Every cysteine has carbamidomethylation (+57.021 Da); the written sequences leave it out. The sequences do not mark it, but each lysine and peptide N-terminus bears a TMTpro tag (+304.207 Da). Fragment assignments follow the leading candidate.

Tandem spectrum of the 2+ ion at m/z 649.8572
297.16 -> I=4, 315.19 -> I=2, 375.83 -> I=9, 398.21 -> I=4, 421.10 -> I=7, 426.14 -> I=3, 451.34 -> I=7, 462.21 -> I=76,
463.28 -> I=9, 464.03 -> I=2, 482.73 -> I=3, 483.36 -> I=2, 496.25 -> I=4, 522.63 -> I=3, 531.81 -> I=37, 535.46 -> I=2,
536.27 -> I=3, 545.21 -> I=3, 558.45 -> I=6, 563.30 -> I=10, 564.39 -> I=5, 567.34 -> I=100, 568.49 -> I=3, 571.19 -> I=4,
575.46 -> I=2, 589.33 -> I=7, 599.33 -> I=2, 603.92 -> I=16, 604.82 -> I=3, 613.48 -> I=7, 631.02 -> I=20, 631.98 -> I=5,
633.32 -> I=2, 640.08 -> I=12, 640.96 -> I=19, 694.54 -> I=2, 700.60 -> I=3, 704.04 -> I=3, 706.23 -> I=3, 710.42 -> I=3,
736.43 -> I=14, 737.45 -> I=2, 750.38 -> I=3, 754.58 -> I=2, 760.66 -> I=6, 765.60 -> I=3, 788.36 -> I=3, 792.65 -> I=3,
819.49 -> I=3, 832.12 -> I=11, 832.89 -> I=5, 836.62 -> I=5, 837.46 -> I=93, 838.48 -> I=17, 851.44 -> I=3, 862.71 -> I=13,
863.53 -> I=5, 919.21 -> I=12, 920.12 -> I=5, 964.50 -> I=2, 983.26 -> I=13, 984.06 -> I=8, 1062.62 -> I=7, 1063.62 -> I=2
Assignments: y5 (462.21), y6 (563.30), y7 (710.42), b4 (589.33), b5 (736.43), b6 (837.46), b9 (1062.62), y6-H2O (545.21), b6-H2O (819.49), p-H2O++ (640.96), y5 isotope (463.28), b5 isotope (737.45), b6 isotope (838.48), b9 isotope (1063.62)
Possible sequences:
- AGGVFTPGAAF (high)
PTMs: only the fixed ones | Formula: C55[13C]7H92N12[15N]2O16 | Calculated mass: 1297.6991 Da | Mass error: +0.6 ppm | Share of listed intensity explained: 40% | Precursor neutral mass: 1297.700 Da | Cleavage: one end was not made by the enzyme | Order taken from the database: A1-V4, P7-A9, A10-F11

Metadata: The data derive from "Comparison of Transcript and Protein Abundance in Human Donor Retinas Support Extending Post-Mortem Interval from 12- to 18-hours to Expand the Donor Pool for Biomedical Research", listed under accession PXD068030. This one is from Homo sapiens. The study tested whether extending the post-mortem interval from 12 to 18 hours changes transcript and protein abundance in human donor retinas. Paired eyes from 7 donors were used: the right eye retina was preserved at 12 hours and the left eye at 18 hours. Proteins were measured by TMTpro 16-plex quantitative proteomics, with all samples in one multiplex split into high-pH fractions. Sample details: material: retina (macular punch inferior to fovea); mixed in multiplex: post-mortem interval 12 h and 18 h, 7 donors; fraction: high pH fraction 26% acetonitrile. The digesting enzyme was trypsin. Recorded with CID fragmentation (instrument: Orbitrap Eclipse). Expect fragment mass errors of up to 0.5 m/z.